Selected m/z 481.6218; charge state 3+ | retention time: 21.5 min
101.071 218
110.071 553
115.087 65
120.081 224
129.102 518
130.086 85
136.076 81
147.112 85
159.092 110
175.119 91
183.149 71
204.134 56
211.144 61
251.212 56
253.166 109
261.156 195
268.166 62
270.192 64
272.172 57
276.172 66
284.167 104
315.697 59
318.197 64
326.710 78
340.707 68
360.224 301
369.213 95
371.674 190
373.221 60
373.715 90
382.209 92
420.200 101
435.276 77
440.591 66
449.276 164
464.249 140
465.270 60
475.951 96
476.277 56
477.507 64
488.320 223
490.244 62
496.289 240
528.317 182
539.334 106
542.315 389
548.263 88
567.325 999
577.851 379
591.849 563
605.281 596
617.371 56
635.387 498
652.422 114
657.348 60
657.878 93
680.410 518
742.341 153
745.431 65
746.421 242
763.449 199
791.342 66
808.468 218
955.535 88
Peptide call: LRPEALQFKVGGK [99%]
Theoretical neutral mass: 1441.8405 Da
Share of listed intensity explained: 61%
Cleavages seen: 10 of 12
From protein: UvrABC system protein A (Amuc_2176, B2UPV5)
Precursor neutral mass: 1441.844 Da
Order not fixed by the main ion series: L1-R2, P3-E4
Ions assigned: y1 +K = 147.112, y2 +G = 204.134, y3 +G = 261.156, y4 +V = 360.224, y5 +K = 488.320, y6 +F = 635.387, y6 2+ = 318.197, y7 +Q = 763.449, b2 +LR = 270.192, b4 +PE = 496.289, b5 +A = 567.325, b5 2+ = 284.167, b6 +L = 680.410, b6 2+ = 340.707, b7 +Q = 808.468, b8 +F = 955.535, b9 2+ +K = 542.315, b10 2+ +V = 591.849, y1-H2O = 129.102, y1-NH3 = 130.086, y7-NH3 = 746.421, y7-NH3 2+ = 373.715, b2-NH3 = 253.166, b3-H2O 2+ = 175.119, a5 = 539.334, parent-NH3 3+ = 475.951, int. FK = 276.172, immonium Q = 101.071, immonium F = 120.081

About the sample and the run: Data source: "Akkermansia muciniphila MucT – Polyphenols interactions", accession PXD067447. Sample organism: Akkermansia muciniphila ATCC BAA-835. Recorded for this sample: strain: MucT (ATCC BAA-835); material: cells; medium: basal medium; treatment: vehicle control; time: 12 h. The sample was digested using trypsin. The mass spectrometer used was Orbitrap Exploris 480, with HCD as the fragmentation method.